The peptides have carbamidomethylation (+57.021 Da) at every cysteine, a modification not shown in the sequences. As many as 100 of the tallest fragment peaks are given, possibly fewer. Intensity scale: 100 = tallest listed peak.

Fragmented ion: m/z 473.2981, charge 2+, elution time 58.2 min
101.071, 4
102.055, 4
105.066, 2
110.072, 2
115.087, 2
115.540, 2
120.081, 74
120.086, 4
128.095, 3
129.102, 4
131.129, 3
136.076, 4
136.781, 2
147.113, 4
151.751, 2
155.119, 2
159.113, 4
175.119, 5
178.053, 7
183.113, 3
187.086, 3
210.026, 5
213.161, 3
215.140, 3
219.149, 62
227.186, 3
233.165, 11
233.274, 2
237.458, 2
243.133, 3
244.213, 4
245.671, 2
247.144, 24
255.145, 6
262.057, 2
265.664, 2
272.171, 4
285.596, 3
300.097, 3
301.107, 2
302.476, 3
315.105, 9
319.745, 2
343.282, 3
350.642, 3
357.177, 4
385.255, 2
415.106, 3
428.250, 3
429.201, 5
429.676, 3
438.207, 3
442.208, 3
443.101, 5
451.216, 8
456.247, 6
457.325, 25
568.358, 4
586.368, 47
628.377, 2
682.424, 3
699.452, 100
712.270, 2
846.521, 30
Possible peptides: {"VFIPVSKR": "90%"}
PTMs: none; Calculated monoisotopic mass: 944.5807 Da; Error: +1.0 ppm; Backbone bonds with an ion: 4 of 7; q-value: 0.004; Neutral mass: 944.582 Da
Matched peaks: 120.081 -> imm. F; 175.119 -> y1; 219.149 -> a2; 247.144 -> b2; 568.358 -> y5-H2O; 586.368 -> y5; 682.424 -> y6-NH3; 699.452 -> y6; 846.521 -> y7

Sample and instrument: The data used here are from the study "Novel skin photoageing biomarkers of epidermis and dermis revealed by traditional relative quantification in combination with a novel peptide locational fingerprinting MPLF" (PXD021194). The sample originates from Homo sapiens. Sample details: material: skin epidermis. Enzyme: trypsin. Mass spectrometer: Q Exactive. Fragmentation method: HCD.